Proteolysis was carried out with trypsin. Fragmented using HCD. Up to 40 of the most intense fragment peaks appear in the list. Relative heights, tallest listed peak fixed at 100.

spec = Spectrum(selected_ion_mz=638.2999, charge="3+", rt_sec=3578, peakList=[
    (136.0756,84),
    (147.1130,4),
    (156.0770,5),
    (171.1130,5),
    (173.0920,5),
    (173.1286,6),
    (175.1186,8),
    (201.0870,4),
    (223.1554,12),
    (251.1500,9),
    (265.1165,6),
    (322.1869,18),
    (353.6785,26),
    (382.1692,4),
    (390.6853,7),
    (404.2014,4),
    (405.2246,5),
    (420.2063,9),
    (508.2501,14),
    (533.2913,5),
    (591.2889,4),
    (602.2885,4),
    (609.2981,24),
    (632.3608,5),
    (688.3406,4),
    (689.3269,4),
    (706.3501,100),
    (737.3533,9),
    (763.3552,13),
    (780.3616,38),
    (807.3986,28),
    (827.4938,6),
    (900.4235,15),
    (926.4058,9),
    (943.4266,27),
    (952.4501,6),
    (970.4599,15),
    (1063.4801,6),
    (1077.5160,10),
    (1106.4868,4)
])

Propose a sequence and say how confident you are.
  [Carbamyl]-HIKENDYYTPTGEFR (0.98)

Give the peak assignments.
{"y6": 706.3501, "imm. Y": 136.0756, "b6": 780.3616, "y7": 807.3986, "b7": 943.4266, "y6²⁺": 353.6785, "y5": 609.2981, "y2": 322.1869, "y8": 970.4599, "y4": 508.2501, "b7-NH3": 926.4058, "y1": 175.1186, "b6²⁺": 390.6853, "y8-H2O": 952.4501, "YT internal": 265.1165, "b3-NH3": 405.2246, "y7²⁺": 404.2014, "b8": 1106.4868, "y6-NH3": 689.3269, "y5-H2O": 591.2889, "y6-H2O": 688.3406, "b6-NH3²⁺": 382.1692}

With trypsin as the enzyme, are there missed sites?
Missed sites: 1, after K3.

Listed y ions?
y1, y2, y4, y5, y6, y7 and y8.